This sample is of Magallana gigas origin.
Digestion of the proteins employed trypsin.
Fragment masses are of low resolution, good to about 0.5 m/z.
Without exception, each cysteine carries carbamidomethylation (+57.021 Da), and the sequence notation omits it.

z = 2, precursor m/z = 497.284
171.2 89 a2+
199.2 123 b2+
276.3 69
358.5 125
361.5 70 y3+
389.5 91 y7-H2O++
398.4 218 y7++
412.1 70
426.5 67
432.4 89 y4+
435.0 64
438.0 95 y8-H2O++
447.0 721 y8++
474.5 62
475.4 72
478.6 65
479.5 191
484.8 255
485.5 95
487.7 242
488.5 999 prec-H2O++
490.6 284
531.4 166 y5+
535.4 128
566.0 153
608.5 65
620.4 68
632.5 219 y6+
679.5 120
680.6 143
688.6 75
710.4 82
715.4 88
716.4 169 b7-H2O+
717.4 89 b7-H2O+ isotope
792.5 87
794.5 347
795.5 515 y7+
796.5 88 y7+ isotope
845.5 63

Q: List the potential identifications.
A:
1. TPYTVATIK (prob. 99%)

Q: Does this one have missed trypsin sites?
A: Zero.